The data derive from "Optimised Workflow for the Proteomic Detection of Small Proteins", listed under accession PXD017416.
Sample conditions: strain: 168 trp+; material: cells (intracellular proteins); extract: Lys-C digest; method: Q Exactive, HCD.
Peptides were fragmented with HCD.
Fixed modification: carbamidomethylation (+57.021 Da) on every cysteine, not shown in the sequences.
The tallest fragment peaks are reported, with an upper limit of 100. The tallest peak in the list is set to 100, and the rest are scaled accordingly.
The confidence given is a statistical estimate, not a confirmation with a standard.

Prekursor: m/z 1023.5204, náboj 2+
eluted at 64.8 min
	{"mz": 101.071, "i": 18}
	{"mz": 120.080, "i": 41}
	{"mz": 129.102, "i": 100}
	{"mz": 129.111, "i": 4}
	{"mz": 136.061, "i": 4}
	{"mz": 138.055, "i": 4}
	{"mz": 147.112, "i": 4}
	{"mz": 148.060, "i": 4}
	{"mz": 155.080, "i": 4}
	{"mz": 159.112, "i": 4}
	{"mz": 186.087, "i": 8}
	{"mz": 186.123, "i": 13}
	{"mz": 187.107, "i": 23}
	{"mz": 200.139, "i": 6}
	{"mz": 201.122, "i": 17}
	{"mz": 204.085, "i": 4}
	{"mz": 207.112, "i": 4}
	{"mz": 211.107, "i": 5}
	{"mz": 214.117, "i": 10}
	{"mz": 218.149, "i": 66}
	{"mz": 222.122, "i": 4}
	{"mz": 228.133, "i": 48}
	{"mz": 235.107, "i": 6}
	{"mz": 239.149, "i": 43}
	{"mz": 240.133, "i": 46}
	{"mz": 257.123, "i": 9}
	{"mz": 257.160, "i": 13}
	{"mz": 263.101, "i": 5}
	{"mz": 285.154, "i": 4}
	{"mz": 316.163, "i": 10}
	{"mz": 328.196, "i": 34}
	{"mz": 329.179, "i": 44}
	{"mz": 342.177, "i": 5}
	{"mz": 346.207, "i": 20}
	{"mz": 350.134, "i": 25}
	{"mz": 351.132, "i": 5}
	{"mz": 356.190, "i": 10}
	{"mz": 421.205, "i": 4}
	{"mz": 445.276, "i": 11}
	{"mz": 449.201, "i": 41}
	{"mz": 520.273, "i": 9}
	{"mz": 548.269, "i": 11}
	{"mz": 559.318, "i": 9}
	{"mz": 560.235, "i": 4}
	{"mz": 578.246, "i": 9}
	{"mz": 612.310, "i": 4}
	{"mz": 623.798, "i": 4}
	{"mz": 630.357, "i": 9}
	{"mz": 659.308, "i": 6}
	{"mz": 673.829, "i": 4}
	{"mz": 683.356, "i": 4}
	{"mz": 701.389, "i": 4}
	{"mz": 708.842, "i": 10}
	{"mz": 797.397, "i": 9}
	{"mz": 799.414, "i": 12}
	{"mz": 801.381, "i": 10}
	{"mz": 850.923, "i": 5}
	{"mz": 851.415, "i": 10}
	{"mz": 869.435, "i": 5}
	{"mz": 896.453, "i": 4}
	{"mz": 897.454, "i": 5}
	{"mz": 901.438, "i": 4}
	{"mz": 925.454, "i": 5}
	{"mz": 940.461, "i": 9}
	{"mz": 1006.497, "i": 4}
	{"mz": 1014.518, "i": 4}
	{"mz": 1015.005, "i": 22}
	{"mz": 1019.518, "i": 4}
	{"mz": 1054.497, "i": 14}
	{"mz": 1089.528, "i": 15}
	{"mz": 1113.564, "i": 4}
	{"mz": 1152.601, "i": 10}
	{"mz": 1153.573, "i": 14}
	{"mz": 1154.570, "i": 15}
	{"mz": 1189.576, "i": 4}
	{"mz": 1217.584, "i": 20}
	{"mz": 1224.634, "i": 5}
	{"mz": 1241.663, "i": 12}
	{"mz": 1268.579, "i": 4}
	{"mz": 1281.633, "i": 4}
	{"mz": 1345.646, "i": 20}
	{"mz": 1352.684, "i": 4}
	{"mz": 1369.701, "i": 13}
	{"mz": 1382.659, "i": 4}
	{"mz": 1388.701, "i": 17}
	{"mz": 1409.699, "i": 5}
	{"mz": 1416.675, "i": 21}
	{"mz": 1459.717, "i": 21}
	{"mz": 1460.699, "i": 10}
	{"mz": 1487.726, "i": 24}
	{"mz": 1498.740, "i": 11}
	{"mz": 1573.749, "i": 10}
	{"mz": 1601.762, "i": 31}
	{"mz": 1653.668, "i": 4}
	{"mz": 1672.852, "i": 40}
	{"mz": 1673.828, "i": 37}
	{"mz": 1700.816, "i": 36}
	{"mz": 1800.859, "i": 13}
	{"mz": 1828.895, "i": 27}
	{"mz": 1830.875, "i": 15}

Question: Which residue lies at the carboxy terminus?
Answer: A (alanine).

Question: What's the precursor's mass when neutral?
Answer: Result 2045.026 Da; calc: (m/z − 1.00728) × 2.

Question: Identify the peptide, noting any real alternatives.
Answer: VSFDVEQGARGAQAANVQKA
Estimated probability: 99%

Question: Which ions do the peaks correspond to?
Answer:
y2+	218.15
y3+	346.21
y4+	445.28
y5+	559.32
y6+	630.36
y7+	701.39
y13+	1241.66
y16++	799.41
b2+	187.11
b4+	449.20
b5+	548.27
b10+	1089.53
b12+	1217.58
b13+	1345.65
b14+	1416.68
b14++	708.84
b15+	1487.73
b16+	1601.76
b16++	801.38
b17+	1700.82
b17++	850.92
b18+	1828.90
y2-H2O+	200.14
y2-NH3+	201.12
y3-H2O+	328.20
y3-NH3+	329.18
y13-NH3+	1224.63
y14-NH3+	1352.68
b3-H2O+	316.16
b6-H2O+	659.31
a2+	159.11
a4+	421.21
a5+	520.27
a15+	1459.72
prec-H2O++	1014.52
prec-NH3++	1015.01
int. QG	186.09
int. NV-CO	186.12
int. SF-CO	207.11
int. NV	214.12
int. VQ	228.13
int. SF	235.11
int. QGA	257.12
int. QK	257.16
int. FD	263.10
int. ANV	285.15
int. NVQ	342.18
int. SFD	350.13
int. AANV	356.19
Imm-Q	101.07
Imm-F	120.08
Imm-R	129.11

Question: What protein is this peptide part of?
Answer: Cold shock protein CspC (cspC, P39158), residues 47 to 66.

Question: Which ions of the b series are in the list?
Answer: b2, b4, b5, b10, b12, b13, b14, b15, b16, b17 and b18.

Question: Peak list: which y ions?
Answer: y2, y3, y4, y5, y6, y7, y13 and y16.